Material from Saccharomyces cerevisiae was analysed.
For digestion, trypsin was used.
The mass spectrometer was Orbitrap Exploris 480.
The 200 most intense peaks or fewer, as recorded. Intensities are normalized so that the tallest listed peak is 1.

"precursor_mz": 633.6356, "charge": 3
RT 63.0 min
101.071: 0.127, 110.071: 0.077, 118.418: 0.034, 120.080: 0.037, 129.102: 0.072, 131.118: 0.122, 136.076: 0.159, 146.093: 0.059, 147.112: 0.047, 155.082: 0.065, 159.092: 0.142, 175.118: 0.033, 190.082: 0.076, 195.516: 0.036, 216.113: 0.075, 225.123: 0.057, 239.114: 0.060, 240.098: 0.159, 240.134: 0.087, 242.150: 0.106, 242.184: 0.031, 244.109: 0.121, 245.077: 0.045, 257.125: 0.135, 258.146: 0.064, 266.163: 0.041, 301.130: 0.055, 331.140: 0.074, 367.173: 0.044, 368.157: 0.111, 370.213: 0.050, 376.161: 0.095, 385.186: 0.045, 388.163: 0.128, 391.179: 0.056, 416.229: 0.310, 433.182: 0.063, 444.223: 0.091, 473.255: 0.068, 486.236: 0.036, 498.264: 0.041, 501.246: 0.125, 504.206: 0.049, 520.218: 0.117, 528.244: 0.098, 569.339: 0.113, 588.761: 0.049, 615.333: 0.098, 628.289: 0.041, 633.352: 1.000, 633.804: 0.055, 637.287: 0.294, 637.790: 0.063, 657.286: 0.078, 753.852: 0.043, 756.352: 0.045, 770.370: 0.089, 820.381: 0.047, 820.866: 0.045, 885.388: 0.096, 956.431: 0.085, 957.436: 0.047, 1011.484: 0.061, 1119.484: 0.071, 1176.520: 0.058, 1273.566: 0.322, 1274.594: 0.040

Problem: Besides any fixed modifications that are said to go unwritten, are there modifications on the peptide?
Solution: Modifications to report: none.

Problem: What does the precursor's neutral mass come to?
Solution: The expression (m/z − 1.00728) × 3 evaluates to 1897.885 Da.

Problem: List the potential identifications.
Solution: IQQQQPGYADLEHKED (confident)

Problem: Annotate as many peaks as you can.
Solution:
ion	m/z
immonium Q	101.071
immonium H	110.071
immonium Y	136.076
b(2)-NH3	225.123
b(2)	242.150
y(2)-H2O	245.077
b(3)	370.213
y(3)	391.179
b(4)	498.264
internal-PGYAD	504.206
y(4)	528.244
y(10)++	588.761
y(11)-H2O++	628.289
y(11)++	637.287
y(11)++ M+1	637.790
y(5)	657.286
y(13)-H2O++	756.352
y(6)	770.370
y(14)-H2O++	820.381
y(14)-NH3++	820.866
y(7)	885.388
y(8)	956.431
y(8) M+1	957.436
y(9)	1119.484
y(10)	1176.520
y(11)	1273.566

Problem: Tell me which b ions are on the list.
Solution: b2, b3 and b4.

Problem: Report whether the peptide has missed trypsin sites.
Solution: Yes, 1: after K14.

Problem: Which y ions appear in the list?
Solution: y3, y4, y5, y6, y7, y8, y9, y10 and y11.

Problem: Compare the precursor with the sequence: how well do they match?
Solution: Against the calculated m/z of 633.6341, the error is +2.3 ppm.